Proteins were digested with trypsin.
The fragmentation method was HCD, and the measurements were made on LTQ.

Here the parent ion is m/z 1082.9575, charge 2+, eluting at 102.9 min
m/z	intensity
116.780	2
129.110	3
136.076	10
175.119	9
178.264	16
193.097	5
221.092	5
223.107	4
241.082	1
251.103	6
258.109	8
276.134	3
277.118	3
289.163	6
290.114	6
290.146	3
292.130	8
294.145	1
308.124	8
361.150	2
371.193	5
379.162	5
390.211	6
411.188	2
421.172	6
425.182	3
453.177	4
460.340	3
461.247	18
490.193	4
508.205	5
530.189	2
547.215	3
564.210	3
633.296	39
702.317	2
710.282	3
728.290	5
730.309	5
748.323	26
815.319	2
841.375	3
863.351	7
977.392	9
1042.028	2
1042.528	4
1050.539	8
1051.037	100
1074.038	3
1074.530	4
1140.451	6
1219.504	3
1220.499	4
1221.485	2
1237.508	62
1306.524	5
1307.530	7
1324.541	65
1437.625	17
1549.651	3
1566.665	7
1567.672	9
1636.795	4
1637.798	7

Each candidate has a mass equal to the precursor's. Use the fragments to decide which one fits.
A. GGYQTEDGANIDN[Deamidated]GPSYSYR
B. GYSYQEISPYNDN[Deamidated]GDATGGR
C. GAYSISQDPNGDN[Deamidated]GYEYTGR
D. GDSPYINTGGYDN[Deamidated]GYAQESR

Best fit: B

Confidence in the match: 99%
Peaks accounted for: y1 175.119, y3 289.163, y4 390.211, y5 461.247, y7 633.296, y8 748.323, y9 863.351, y10 977.392, y11 1140.451, y12 1237.508, y13 1324.541, y14 1437.625, y15 1566.665, b2 221.092, b3 308.124, b6 728.290, b7 841.375, y8-18 730.309, y12-18 1219.504, y13-18 1306.524, y15-17 1549.651, b3-18 290.114, b4-18 453.177, b6-18 710.282, a2 193.097, int YS-28 223.107, int YS 251.103, int QE 258.109, int YQ 292.130, int SYQ-18 361.150, int QEI 371.193, int SYQ 379.162, int YQE 421.172, int PYND 490.193, int SYQE 508.205, Imm-Y 136.076, y13-18 13C 1307.530, y15 13C 1567.672